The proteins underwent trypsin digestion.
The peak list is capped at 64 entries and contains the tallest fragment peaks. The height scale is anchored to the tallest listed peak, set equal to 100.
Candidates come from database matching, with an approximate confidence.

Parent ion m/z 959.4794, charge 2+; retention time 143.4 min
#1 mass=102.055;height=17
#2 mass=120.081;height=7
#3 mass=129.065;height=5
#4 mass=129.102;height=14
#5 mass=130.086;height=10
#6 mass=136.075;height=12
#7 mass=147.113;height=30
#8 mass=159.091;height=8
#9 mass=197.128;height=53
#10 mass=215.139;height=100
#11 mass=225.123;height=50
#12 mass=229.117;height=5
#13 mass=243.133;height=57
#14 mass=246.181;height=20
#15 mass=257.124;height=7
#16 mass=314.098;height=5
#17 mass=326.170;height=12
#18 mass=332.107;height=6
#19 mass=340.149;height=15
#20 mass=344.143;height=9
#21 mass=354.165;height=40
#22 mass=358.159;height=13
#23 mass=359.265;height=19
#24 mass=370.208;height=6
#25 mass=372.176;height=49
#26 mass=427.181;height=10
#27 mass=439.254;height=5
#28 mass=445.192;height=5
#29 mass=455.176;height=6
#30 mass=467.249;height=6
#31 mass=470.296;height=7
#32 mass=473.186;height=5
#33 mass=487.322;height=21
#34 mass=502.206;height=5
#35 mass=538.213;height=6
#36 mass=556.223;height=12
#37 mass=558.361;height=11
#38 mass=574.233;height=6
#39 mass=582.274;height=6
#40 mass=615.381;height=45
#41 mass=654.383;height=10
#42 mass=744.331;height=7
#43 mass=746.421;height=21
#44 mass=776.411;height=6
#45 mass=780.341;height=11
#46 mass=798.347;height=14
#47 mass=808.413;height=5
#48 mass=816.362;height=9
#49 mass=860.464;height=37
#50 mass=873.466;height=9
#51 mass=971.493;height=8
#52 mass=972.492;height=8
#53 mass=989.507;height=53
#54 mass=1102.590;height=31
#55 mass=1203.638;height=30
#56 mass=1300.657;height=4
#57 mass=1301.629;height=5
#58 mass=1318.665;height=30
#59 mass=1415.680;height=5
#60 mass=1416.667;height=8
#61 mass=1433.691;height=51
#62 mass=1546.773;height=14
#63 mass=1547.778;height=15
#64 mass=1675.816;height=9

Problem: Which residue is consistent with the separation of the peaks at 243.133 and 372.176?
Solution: Observed 129.043, residue mass 129.043, matched to glutamate (E).

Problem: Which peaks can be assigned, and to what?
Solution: [(102.055, "a(1)"), (129.065, "internal GA"), (129.102, "y(1)-H2O"), (130.086, "y(1)-NH3"), (147.113, "y(1)"), (215.139, "a(2)"), (225.123, "b(2)-H2O"), (229.117, "internal LS[Formyl]"), (243.133, "b(2)"), (246.181, "y(2)"), (257.124, "internal GAQ"), (314.098, "internal S[Formyl]DT-H2O"), (332.107, "internal S[Formyl]DT"), (340.149, "internal ELS[Formyl]-H2O"), (344.143, "internal LS[Formyl]D"), (354.165, "b(3)-H2O"), (358.159, "internal ELS[Formyl]"), (359.265, "y(3)"), (370.208, "internal GAQL"), (372.176, "b(3)"), (445.192, "internal LS[Formyl]DT"), (467.249, "b(4)-H2O"), (470.296, "y(4)-NH3"), (473.186, "internal ELS[Formyl]D"), (487.322, "y(4)"), (558.361, "y(5)"), (582.274, "b(5)-H2O"), (615.381, "y(6)"), (746.421, "y(7)"), (798.347, "b(7)-H2O"), (816.362, "b(7)"), (860.464, "y(8)"), (971.493, "y(9)-H2O"), (972.492, "y(9)-H2O M+1"), (989.507, "y(9)"), (1102.590, "y(10)"), (1203.638, "y(11)"), (1300.657, "y(12)-H2O"), (1301.629, "y(12)-NH3"), (1318.665, "y(12)"), (1415.680, "y(13)-H2O"), (1416.667, "y(13)-NH3"), (1433.691, "y(13)"), (1546.773, "y(14)"), (1547.778, "y(14) M+1"), (1675.816, "y(15)")]

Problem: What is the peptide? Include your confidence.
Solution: {"EIELS[Formyl]DTLENMGAQLVK": 0.90}

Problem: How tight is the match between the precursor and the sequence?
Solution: The m/z should be 959.4773 in theory, so the error is +2.2 ppm.

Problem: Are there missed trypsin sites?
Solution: No missed sites.

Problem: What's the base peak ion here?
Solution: The ion a(2) gives the peak at m/z 215.139; it corresponds to the first 2 residues (EI), charge 1+, minus CO.